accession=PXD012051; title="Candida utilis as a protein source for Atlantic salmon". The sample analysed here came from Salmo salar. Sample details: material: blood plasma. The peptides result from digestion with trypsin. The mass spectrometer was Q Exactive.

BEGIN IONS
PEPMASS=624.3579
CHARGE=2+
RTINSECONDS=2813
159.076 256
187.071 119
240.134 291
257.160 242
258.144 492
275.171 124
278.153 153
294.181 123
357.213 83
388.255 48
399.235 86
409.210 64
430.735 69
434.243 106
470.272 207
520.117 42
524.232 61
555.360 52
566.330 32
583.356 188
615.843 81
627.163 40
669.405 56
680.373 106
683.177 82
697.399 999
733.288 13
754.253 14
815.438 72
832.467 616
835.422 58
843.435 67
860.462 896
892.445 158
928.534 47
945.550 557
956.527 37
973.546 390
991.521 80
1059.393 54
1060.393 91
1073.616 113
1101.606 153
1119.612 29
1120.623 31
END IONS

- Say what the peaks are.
  257.16: y2-18 | 258.14: y2-17 | 275.17: y2 | 388.26: y3 | 399.24: b3 | 430.74: b7^2 | 470.27: b4 | 555.36: a5 | 566.33: b5-17 | 583.36: b5 | 615.84: parent-17^2 | 669.41: a6 | 680.37: b6-17 | 697.40: b6 | 832.47: a7 | 843.44: b7-17 | 860.46: b7 | 945.55: a8 | 956.53: b8-17 | 973.55: b8 | 1073.62: a9 | 1101.61: b9

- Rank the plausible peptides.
  RLEAINYIQK
Assignment confidence: confident, 99%
Next best: none in contention